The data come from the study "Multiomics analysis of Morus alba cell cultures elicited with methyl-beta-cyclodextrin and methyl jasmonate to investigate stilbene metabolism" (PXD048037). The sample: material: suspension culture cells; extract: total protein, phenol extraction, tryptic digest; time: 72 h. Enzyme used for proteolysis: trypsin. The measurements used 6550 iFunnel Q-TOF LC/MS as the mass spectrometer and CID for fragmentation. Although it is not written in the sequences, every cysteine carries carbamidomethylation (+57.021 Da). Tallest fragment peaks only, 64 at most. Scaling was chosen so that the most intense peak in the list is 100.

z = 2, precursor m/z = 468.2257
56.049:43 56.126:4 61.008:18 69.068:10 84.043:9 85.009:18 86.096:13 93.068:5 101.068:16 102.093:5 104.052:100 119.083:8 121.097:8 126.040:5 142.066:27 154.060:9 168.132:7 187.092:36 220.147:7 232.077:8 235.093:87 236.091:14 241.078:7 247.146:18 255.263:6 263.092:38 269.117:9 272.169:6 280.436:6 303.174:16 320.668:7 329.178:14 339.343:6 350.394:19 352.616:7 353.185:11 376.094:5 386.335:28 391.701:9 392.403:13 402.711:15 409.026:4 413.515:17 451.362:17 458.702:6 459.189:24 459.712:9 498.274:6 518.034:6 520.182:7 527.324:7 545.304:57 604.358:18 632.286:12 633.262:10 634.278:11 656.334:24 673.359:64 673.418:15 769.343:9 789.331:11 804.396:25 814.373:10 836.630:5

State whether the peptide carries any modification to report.
None to report.

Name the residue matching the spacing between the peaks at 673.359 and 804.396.
The observed gap, 131.037, agrees with the residue mass of methionine (M), 131.040.

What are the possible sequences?
* MMQEIQR - very likely, 95%

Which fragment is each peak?
104.05 imm. M, 235.09 a2, 673.36 y5, 545.30 y4, 263.09 b2, 804.40 y6, 656.33 y5-NH3, 303.17 y2, 402.71 y6 2+, 86.10 imm. L/I, 633.26 b5, 459.71 p-NH3 2+, 84.04 imm. E-H2O, 520.18 b4

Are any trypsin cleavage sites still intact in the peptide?
None.

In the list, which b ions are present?
b2, b4 and b5.

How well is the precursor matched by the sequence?
The theoretical value, m/z 468.2255, yields a relative error of +0.4 ppm.